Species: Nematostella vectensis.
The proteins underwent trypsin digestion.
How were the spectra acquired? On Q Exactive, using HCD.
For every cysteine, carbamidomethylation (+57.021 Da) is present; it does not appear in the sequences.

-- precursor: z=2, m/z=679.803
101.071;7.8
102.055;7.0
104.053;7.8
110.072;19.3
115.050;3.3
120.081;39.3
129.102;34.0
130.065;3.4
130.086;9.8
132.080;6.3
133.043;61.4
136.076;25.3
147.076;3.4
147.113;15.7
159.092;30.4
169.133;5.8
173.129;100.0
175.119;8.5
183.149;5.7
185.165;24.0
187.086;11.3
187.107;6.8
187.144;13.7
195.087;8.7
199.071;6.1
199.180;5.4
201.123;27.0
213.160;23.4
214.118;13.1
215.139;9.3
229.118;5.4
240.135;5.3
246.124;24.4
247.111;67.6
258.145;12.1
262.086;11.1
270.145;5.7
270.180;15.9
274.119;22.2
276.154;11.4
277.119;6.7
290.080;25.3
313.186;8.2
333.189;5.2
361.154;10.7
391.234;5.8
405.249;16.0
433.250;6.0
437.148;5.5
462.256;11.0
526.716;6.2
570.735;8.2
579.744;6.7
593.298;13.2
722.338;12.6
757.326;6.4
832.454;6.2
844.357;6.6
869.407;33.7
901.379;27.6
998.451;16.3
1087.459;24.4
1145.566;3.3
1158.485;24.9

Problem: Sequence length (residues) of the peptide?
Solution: Residues: 11.

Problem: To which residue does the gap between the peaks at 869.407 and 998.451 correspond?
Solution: The separation is 129.044, consistent with glutamate (E) at residue mass 129.043.

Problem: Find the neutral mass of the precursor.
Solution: It comes to 1357.591 Da, via (m/z − 1.00728) × 2.

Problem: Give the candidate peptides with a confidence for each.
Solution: SLCEFEMSVEK [99%]

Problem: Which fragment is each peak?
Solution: y1 147.113, y2 276.154, y4 462.256, y5 593.298, y6 722.338, y7 869.407, y8 998.451, y9 1158.485, y9(2+) 579.744, b2 201.123, b3 361.154, y1-H2O 129.102, y1-NH3 130.086, y2-H2O 258.145, y9-H2O(2+) 570.735, a2 173.129, int CEF 437.148, Imm-E 102.055, Imm-M 104.053, Imm-F 120.081, Imm-C(cam) 133.043

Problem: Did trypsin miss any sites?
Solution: None.